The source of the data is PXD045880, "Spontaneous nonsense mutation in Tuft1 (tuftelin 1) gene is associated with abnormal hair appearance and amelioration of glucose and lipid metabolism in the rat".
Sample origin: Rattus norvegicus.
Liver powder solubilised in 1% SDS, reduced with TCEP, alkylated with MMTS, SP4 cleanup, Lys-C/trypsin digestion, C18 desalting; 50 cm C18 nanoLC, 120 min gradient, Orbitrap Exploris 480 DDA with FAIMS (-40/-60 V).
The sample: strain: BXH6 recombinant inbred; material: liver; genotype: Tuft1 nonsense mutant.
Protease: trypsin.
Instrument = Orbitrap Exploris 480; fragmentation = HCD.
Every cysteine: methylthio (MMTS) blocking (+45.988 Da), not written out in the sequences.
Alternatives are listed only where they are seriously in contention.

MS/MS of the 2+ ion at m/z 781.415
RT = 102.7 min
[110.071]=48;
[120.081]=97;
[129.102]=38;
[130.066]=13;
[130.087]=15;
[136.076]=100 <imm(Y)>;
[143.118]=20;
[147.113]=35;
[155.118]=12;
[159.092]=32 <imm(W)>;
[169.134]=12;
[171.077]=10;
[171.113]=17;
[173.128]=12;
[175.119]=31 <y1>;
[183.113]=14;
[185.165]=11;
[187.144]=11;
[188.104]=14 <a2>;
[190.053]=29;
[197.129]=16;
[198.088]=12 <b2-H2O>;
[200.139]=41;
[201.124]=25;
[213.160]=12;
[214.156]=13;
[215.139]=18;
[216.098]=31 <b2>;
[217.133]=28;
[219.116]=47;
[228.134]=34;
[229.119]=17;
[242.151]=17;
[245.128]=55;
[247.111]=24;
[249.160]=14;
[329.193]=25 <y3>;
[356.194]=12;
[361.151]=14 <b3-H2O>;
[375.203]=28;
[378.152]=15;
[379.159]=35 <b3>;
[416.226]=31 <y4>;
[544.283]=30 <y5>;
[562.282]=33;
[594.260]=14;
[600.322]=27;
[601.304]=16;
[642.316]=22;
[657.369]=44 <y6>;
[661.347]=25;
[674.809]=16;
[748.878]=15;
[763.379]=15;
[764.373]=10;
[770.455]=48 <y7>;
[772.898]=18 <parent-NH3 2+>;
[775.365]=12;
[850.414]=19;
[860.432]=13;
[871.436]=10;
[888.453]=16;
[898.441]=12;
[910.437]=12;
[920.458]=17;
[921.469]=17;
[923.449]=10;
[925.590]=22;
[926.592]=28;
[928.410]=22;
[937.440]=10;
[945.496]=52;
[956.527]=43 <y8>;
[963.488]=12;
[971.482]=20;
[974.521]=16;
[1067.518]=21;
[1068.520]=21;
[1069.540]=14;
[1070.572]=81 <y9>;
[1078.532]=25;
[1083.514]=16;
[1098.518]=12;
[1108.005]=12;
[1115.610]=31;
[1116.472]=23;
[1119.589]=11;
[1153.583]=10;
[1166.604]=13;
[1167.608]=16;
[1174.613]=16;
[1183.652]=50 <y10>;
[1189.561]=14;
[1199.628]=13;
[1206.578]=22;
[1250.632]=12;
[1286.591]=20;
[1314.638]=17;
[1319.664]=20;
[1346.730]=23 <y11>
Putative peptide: NTYLNWLLQSPGR (99%)
Modifications: none
Chemical formula: C71H108N20O20
Theoretical neutral mass: 1560.8049 Da
Explained intensity: 28%
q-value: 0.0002
Protein match: Ig-like domain-containing protein (ENSRNOG00000068499, A0A8I6AAM9)
Protein positions: 55-67
Species: Rattus norvegicus